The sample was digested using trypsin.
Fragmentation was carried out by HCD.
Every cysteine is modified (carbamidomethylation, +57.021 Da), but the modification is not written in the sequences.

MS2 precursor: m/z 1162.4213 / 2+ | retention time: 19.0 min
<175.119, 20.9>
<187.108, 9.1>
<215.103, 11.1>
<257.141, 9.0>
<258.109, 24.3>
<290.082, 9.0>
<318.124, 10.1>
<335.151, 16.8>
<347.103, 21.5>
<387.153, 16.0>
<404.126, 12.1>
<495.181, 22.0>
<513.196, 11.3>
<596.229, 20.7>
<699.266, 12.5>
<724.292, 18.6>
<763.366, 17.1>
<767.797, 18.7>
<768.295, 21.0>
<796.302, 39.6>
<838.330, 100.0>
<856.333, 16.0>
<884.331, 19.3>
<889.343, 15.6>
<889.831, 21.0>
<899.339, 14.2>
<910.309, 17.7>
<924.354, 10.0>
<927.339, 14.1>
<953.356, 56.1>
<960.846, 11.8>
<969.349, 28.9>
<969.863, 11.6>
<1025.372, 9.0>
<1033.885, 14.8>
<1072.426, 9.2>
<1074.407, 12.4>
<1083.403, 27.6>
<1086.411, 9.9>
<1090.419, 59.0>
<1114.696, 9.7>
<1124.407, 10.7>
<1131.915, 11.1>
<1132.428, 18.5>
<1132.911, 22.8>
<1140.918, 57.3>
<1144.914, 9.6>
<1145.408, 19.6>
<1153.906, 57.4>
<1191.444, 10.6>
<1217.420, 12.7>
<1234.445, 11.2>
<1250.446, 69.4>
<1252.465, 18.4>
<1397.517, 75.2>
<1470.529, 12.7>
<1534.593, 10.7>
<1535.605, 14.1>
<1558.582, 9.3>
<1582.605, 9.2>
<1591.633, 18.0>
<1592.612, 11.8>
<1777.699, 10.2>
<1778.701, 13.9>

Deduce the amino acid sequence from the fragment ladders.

The neutral mass calculated from the precursor m/z 1162.4213 and charge 2+ is 2322.828 Da.

Stepping through the y ions from the C-terminus, beginning from water plus a proton (19.018):
y1 175.119: +156.101 = R
y2 335.151: +160.032 = C(+57.02)
y3 495.181: +160.030 = C(+57.02)
y4 596.229: +101.048 = T
y5 724.292: +128.063 = Q
y6 838.330: +114.038 = N
y7 953.356: +115.026 = D
y8 1090.419: +137.063 = H
y9 1250.446: +160.027 = C(+57.02)
y10 1397.517: +147.071 = F
y11 1534.593: +137.076 = H
MH+ minus the last y ion: 789.24 = unidentified residues

b ladder, starting at 1.007 for a proton, read from the N-terminus:
b2 258.109: +257.102 = a gap that could be A + W, or C(+57.02) + P, or E + Q
b3 387.153: +129.044 = E
b(n) 927.339: +540.186 = unidentified residues
b(n) 1074.407: +147.068 = F
b(n) 1234.445: +160.038 = C(+57.02)

The complement of y 1534.593 lies 403.10 from b 387.153: unidentified residues

So far the sequence reads [257.102 Da]E[403.10 Da]HFCHDNQTCCR, with masses in place of the unread parts.

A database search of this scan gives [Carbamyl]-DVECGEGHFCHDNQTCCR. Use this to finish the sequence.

257.102 = [Carbamyl]-DV (calculated 257.101)
403.10 = C[Carbamidomethyl]GEG (calculated 403.116)
Whole peptide: calculated 2322.826 Da, measured 2322.828.

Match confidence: confident
Labelled peaks: 175.119: y1, 258.109: b2, 290.082: internal EC, 318.124: y2-NH3, 335.151: y2, 347.103: internal ECG, 387.153: b3, 404.126: internal CGEG, 495.181: y3, 596.229: y4, 699.266: y10 2+, 724.292: y5, 767.797: y11 2+, 768.295: y11 2+ isotope, 796.302: y12 2+, 838.330: y6, 889.343: y14 2+, 899.339: a8, 927.339: b8, 953.356: y7, 960.846: y15-NH3 2+, 969.349: y15 2+, 1025.372: y16-NH3 2+, 1033.885: y16 2+, 1072.426: y8-H2O, 1074.407: b9, 1083.403: y17 2+, 1090.419: y8, 1153.906: parent-NH3 2+, 1234.445: b10, 1250.446: y9, 1397.517: y10, 1534.593: y11, 1535.605: y11 isotope